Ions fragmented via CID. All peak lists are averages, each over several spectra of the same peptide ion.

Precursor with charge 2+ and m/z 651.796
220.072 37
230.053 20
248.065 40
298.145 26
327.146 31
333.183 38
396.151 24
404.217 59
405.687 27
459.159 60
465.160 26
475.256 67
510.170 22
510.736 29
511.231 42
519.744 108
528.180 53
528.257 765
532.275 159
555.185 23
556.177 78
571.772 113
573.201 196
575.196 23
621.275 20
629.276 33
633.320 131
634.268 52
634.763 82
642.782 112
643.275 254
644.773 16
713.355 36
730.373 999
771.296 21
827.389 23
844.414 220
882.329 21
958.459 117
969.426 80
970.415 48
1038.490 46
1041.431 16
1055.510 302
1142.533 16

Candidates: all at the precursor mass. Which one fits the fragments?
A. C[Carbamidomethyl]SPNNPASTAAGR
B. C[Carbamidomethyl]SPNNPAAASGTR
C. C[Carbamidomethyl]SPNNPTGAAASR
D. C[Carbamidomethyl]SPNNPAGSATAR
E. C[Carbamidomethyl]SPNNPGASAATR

C, namely C[Carbamidomethyl]SPNNPTGAAASR. Tally of matched b and y ions: 12 for A, 13 for B, 17 for C, 11 for D and 11 for E.

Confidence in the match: near certain, 99%
Interpreted peaks: {"y8": 730.373, "y11^2": 528.257, "y11": 1055.510, "p-NH3^2": 643.275, "y9": 844.414, "b5": 573.201, "y6": 532.275, "y7": 633.320, "y10": 958.459, "y12^2": 571.772, "p-H2O^2": 642.782, "y11-NH3^2": 519.744, "b5-NH3": 556.177, "y5": 475.256, "b4": 459.159, "y4": 404.217, "y11-NH3": 1038.490, "b2": 248.065, "y3": 333.183, "a2": 220.072, "y8-NH3": 713.355, "y9-NH3": 827.389, "b5-H2O": 555.185, "b9-NH3": 882.329, "b7": 771.296, "b2-H2O": 230.053, "b11": 1041.431, "y12": 1142.533}